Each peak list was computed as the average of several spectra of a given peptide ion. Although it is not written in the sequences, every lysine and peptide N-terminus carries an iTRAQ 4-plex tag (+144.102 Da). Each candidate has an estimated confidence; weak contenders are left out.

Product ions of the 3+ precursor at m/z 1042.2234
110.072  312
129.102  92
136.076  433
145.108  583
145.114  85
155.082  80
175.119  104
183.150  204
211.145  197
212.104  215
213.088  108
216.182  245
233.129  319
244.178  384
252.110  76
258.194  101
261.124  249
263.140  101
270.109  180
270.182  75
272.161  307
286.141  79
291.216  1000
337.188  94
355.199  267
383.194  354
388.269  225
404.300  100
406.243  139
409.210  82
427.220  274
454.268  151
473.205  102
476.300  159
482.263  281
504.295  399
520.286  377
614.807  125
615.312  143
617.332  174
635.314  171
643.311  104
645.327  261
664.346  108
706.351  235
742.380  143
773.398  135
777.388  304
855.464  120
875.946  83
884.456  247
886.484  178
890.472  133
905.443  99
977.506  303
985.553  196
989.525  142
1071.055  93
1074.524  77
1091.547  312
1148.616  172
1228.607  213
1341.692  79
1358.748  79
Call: VPYPNGIVYPLPLTDIHNSLAADNDK
ID confidence: 99%
PTMs: only the fixed ones; Explained intensity: 67%; Bonds covered: 16 of 25; Protein match: Merozoite surface protein 1 (MSP1, Q8I0U8); Protein's organism: Plasmodium falciparum
Labelled peaks:
110.072: immonium H
136.076: immonium Y
145.108: intact tag
183.150: int(PL-CO)
211.145: int(PL)
212.104: int(PN)
216.182: a1
233.129: int(PY-CO)
244.178: b1
252.110: int(HN)
261.124: int(PY)
263.140: int(VY)
270.182: int(GIV)
272.161: int(SLA)
291.216: y1
406.243: y2
427.220: int(PLTD)
476.300: a3
504.295: b3
520.286: y3
614.807: y10^2
615.312: y10^2 M+1
635.314: y4
706.351: y5
777.388: y6
875.946: y15-NH3^2
884.456: y15^2
890.472: y7
977.506: y8
989.525: y17^2
1071.055: y18^2
1074.524: y9-NH3
1091.547: y9
1228.607: y10
1341.692: y11

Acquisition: The sample comes from Plasmodium falciparum. MS/MS fragmentation: HCD.